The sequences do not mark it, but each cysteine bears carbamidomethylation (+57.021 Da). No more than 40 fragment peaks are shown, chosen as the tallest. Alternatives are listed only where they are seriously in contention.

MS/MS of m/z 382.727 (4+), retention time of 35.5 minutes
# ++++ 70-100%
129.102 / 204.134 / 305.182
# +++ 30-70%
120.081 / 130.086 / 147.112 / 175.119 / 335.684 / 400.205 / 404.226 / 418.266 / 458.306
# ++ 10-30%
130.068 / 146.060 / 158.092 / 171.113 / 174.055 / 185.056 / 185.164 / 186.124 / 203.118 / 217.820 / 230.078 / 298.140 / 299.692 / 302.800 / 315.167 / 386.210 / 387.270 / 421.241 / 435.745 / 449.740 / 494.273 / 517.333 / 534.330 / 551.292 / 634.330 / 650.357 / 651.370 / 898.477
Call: IRREDEVIVLTGK
Confidence: 0.99
Other candidates: none in contention
Intensity explained: 52% | Backbone bonds with an ion: 8 of 12 | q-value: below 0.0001 | Protein: Large ribosomal subunit protein uL24 (rplX, B4F1J5) | Measured neutral mass: 1526.879 Da
Peak annotations: 129.102: y1-H2O, 130.086: y1-NH3, 147.112: y1, 186.124: y2-H2O, 204.134: y2, 305.182: y3, 335.684: b5++, 400.205: b6++, 418.266: y4, 449.740: b7++, 517.333: y5, 898.477: b7

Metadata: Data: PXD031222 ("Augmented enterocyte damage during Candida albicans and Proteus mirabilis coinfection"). Species in the dataset: Candida albicans and Proteus mirabilis HI4320. Experimental condition: strain: HI4320; medium: KBM cell culture medium; treatment: none (unconditioned medium); time: 5 h. Proteins were cut into peptides with trypsin. Mass spectrometer: Q Exactive HF.